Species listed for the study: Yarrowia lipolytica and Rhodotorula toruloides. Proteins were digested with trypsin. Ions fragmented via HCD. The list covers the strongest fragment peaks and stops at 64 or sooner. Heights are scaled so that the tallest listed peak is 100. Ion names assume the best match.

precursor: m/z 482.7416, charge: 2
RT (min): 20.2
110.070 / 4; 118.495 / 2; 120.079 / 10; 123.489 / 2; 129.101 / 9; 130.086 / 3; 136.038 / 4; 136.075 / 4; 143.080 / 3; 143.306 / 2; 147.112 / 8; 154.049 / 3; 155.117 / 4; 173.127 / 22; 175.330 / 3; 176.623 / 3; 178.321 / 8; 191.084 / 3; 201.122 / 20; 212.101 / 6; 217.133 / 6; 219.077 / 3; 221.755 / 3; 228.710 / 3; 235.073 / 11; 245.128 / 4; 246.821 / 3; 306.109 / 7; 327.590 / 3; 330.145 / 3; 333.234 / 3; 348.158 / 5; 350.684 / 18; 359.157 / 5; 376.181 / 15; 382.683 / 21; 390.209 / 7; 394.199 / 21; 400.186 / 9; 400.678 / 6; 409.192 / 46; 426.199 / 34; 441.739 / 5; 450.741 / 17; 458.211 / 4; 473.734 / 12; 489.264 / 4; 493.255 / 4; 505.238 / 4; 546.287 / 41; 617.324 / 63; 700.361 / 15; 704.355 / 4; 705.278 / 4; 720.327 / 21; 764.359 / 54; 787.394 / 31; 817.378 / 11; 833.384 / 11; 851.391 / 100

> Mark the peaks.
147.11 y1, 376.18 y3, 489.26 y4, 546.29 y5, 617.32 y6, 764.36 y7, 382.68 y7^2, 851.39 y8, 426.20 y8^2, 201.12 b2, 348.16 b3, 129.10 y1-H2O, 130.09 y1-NH3, 359.16 y3-NH3, 700.36 y7-CH4SO, 350.68 y7-CH4SO^2, 787.39 y8-CH4SO, 833.38 y8-H2O, 394.20 y8-CH4SO^2, 330.15 b3-H2O, 458.21 b5-H2O, 173.13 a2, 450.74 p-CH4SO^2, 473.73 p-H2O^2, 191.08 int. M(+15.99)A-CO, 219.08 int. M(+15.99)A, 235.07 int. SM(+15.99), 306.11 int. SM(+15.99)A

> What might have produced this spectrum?
ISM(+15.99)AGINDK
Posterior probability: 99%

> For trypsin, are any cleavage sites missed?
None.